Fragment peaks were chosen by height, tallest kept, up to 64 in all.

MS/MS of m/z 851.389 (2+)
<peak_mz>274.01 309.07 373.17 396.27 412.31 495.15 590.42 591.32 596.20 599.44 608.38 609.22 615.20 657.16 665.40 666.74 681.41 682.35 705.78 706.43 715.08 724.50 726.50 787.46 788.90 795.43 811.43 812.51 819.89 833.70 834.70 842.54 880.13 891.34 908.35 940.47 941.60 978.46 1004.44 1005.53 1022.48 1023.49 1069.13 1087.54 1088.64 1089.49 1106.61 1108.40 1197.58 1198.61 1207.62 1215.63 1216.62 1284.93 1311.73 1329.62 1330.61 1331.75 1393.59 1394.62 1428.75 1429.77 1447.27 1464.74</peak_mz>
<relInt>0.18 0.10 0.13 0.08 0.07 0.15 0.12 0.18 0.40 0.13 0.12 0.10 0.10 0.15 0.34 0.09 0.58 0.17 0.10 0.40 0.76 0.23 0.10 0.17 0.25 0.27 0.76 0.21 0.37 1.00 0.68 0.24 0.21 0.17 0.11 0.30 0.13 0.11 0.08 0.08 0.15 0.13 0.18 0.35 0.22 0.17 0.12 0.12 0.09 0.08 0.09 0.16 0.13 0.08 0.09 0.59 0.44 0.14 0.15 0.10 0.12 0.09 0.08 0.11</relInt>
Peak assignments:
811.43: y8
715.08: y13 2+
1329.62: y12
1330.61: y12 M+1
596.20: y6
1087.54: y10
665.40: y12 2+
940.47: y9
842.54: prec-H2O 2+
724.50: y7
1088.64: y10 M+1
812.51: y8 M+1
274.01: b2
891.34: b7
1215.63: y11
495.15: y5
1393.59: b12
941.60: y9 M+1
1216.62: y11 M+1
599.44: y11-H2O 2+
373.17: b3
1106.61: b9
1428.75: y13
608.38: y11 2+
1464.74: b13
978.46: b8
1394.62: b12 M+1
615.20: b5
1429.77: y13 M+1
1207.62: b10
1197.58: y11-H2O
Top hit: SWVNQM[+15.9949]ESQTGEASK[+4.0251]
Chance of being right: 99%
Modifications: oxidation on M6 and a SILAC label on K15
Elemental formula: C69H104[2H]4N20O28S
Monoisotopic mass: 1700.7614 Da
Share of listed intensity explained: 52%
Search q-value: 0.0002
From protein: Ras GTPase-activating-like protein IQGAP1 (IQGAP1, P46940)
Protein positions: 1097-1111
Organism: Homo sapiens
Measured neutral mass: 1700.763 Da
Order not shown by the fragments: S1-W2, G11-E12, S14-K15

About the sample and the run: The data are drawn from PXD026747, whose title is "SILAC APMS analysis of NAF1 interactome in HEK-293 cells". The sample analysed here came from Homo sapiens. Conditions of this sample: strain: Flp-In T-REx 293; material: cells; time: 3 h induction. enzyme=trypsin. Analysis was carried out on LTQ Orbitrap Elite. MS2 resolution: low (0.5 m/z tolerance).